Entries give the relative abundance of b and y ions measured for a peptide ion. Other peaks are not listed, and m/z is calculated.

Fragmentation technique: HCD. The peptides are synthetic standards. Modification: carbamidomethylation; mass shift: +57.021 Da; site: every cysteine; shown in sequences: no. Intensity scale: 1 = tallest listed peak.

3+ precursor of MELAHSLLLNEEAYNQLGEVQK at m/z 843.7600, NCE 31
147.113;0.230 y1, 261.090;0.200 b2, 275.171;0.260 y2, 374.174;0.050 b3, 374.240;0.350 y3, 391.697;0.020 b7^2+
445.212;0.030 b4, 448.239;0.040 b8^2+, 503.282;0.150 y4, 504.781;0.040 b9^2+, 539.780;0.030 y9^2+, 560.304;1.000 y5
561.802;0.100 b10^2+, 582.270;0.170 b5, 626.324;0.260 b11^2+, 669.302;0.230 b6, 673.388;0.570 y6, 690.845;0.080 b12^2+
726.364;0.060 b13^2+, 782.387;0.370 b7, 801.446;0.220 y7, 895.471;0.860 b8, 915.489;0.630 y8, 928.946;0.060 b16^2+
1008.555;0.530 b9, 1078.553;0.510 y9, 1122.598;0.240 b10, 1149.590;0.310 y10, 1251.640;0.190 b11, 1278.632;0.120 y11
1380.683;0.140 b12, 1407.675;0.070 y12, 1451.720;0.170 b13, 1521.718;0.030 y13, 1614.783;0.050 b14

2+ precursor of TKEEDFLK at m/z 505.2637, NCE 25
147.113;0.280 y1, 230.150;0.600 b2, 260.197;0.070 y2, 359.193;0.110 b3, 407.265;0.230 y3, 454.740;0.460 y7^2+
488.235;0.030 b4, 522.292;0.080 y4, 603.262;0.140 b5, 651.335;0.150 y5, 750.330;0.050 b6, 780.377;1.000 y6
863.415;0.110 b7, 908.472;0.020 y7

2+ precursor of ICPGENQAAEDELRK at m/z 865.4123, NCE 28
274.122;0.120 b2, 303.214;0.010 y2, 416.298;0.020 y3, 545.341;0.040 y4, 660.367;0.030 y5, 680.329;0.020 y12^2+
728.855;1.000 y13^2+, 789.410;0.030 y6, 808.870;0.150 y14^2+, 860.447;0.050 y7, 931.484;0.060 y8, 1059.543;0.020 y9
1173.586;0.050 y10, 1359.650;0.020 y12, 1456.703;0.260 y13